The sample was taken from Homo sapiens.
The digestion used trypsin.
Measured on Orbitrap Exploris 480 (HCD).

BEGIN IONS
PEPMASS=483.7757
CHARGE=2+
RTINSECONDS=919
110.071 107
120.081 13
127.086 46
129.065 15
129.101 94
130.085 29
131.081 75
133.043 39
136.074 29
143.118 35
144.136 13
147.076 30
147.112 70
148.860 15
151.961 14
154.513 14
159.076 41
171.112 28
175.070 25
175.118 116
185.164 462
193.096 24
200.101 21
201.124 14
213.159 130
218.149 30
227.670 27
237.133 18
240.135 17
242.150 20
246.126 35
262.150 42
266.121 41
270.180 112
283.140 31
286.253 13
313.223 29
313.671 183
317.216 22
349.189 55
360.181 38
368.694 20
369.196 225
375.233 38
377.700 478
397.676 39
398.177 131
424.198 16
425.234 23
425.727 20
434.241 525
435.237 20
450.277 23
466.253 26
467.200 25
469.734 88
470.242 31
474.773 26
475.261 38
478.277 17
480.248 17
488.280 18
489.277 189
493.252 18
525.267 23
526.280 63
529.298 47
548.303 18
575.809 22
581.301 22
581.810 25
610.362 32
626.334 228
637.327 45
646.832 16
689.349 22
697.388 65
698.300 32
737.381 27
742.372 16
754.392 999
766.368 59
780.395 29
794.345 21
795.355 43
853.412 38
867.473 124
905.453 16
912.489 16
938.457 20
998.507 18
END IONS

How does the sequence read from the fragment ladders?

For precursor m/z 483.7757 and charge 2+: neutral mass 965.537 Da.

y series, C-terminal residue first, counted from water plus a proton (19.018):
y1 175.118: +156.100 = R
y2 262.150: +87.032 = S
y3 375.233: +113.083 = L/I
y4 489.277: +114.044 = N
y5 626.334: +137.057 = H
y(n) 754.392: +128.058 = possibly Q, or A + G
y(n) 867.473: +113.081 = L/I
Going from the last y ion to the whole peptide (MH+): 99.07 = V

Here is the b series, read from the N-terminus and starting from a proton (1.007):
b2 213.159: +212.152 = possibly L/I + V
b3 270.180: +57.021 = G
b5 478.277: +208.097 = possibly A + H

From b 270.180, y 626.334 and the neutral mass: 71.04 = A

The sequence assigned to this spectrum is VLGAHNLSR, and its computed mass is 965.541 Da. These steps cannot tell L from I.

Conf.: almost certain, 99%
What each peak is: imm. H at 110.071; int. GA at 129.065; int. LG-CO at 143.118; int. LG at 171.112; y1 at 175.118; a2 at 185.164; int. LS at 201.124; b2 at 213.159; int. LGA at 242.150; y2 at 262.150; b3 at 270.180; y5^2 at 313.671; y6^2 at 349.189; y7-H2O^2 at 368.694; y3 at 375.233; y7^2 at 377.700; y8-H2O^2 at 425.234; y8-NH3^2 at 425.727; y8^2 at 434.241; a5 at 450.277; prec-H2O^2 at 474.773; prec-NH3^2 at 475.261; b5 at 478.277; y4 at 489.277; y5 at 626.334; y7 at 754.392; y8 at 867.473